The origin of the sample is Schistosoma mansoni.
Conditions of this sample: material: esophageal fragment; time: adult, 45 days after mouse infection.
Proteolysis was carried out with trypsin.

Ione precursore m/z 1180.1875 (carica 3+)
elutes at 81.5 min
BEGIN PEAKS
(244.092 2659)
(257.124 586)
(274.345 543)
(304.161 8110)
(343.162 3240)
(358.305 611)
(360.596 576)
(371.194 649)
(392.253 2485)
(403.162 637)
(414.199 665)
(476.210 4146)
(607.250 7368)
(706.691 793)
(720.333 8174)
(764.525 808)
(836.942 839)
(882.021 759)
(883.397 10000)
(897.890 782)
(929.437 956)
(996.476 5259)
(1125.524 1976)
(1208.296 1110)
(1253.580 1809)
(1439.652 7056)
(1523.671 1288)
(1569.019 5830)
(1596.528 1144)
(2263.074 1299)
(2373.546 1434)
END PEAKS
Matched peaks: y2 at 304.161 | y4 at 476.210 | y5 at 607.250 | y6 at 720.333 | y7 at 883.397 | y8 at 996.476 | y9 at 1125.524 | y10 at 1253.580 | y12 at 1439.652 | b2 at 244.092 | b3 at 343.162 | b4 at 414.199 | b8-NH3 at 929.437 | internal QQ at 257.124 | internal QEL at 371.194
First choice: NEVAQQYLFDASEAEAWM(ox)GEQELYLMGDER
Confidence: probable
Molecular formula: C153H224N38O55S2
Theoretical neutral mass: 3537.5341 Da
Precursor error: +1.9 ppm
Intensity explained: 75%
Backbone bonds with an ion: 12 of 29
Protein's organism: Schistosoma mansoni